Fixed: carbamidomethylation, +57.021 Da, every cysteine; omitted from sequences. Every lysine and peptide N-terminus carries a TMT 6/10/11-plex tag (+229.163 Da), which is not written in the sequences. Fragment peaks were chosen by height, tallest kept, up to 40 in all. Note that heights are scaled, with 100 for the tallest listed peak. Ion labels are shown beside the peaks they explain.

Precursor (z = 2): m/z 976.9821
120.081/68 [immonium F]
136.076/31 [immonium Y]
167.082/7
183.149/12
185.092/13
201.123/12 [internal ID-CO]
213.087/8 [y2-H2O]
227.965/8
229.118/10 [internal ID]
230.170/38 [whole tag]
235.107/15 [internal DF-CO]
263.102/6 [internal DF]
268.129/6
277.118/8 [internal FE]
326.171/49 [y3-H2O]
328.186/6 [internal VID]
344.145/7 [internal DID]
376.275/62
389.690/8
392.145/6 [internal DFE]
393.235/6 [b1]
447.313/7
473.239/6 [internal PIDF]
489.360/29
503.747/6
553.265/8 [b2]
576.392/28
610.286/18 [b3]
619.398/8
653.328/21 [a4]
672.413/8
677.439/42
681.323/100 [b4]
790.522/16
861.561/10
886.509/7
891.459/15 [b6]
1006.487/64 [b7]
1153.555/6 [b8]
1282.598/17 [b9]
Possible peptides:
- YCGAPIDFEVIDIDP (99%)
Modifications: only the fixed ones; Formula: C86[13C]4H134N17[15N]O28S; Calculated mass: 1951.9440 Da; Mass error: +2.9 ppm; Explained intensity: 66%; Protein: Isocitrate dehydrogenase (NAD(+)) 3 non-catalytic subunit gamma, isoform A (Idh3g, Q8MT18); Species: Drosophila melanogaster; Neutral mass: 1951.950 Da; Cleavage: one end was not made by the enzyme; Order not fixed by the main ion series: P5-I6, V10-P15

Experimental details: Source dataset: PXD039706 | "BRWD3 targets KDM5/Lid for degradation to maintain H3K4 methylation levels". The biological material was derived from Drosophila melanogaster. The protease here was trypsin. Which instrument and fragmentation? Orbitrap Fusion and HCD.